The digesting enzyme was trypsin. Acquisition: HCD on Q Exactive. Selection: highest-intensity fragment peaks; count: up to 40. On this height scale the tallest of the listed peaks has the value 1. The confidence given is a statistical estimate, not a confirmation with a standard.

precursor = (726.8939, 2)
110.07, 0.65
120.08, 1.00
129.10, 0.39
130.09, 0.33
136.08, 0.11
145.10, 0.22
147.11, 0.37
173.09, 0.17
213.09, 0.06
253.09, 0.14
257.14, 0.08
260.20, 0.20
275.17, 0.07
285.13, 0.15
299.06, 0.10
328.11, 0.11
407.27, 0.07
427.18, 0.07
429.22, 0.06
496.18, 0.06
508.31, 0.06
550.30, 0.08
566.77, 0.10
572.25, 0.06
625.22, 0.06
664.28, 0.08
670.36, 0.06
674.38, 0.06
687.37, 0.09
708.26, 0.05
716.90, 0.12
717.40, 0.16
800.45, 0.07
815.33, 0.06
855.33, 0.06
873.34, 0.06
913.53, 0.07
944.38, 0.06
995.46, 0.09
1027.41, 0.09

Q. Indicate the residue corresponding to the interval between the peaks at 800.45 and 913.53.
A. The interval measures 113.08 and matches leucine or isoleucine (L/I), residue mass 113.08.

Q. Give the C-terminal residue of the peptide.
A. Lysine, i.e. K.

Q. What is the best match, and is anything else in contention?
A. LPDDVLLHFAGAGK
P(correct): 0.99
Lower-ranked matches: none

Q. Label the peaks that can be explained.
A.
* 120.08 = imm F
* 110.07 = imm H
* 129.10 = y1-H2O
* 147.11 = y1
* 130.09 = y1-NH3
* 285.13 = int(HF)
* 328.11 = int(PDD)
* 687.37 = y7
* 550.30 = y6
* 257.14 = int(HF-CO)
* 275.17 = y3
* 800.45 = y8
* 913.53 = y9
* 427.18 = int(PDDV)
* 670.36 = y13++
* 213.09 = int(PD)

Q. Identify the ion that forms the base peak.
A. The ion imm F accounts for m/z 120.08: the immonium ion of phenylalanine.

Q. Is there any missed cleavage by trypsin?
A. Count: 0.

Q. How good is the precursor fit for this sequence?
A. The theoretical m/z is 726.8959, which gives an error of -2.8 ppm.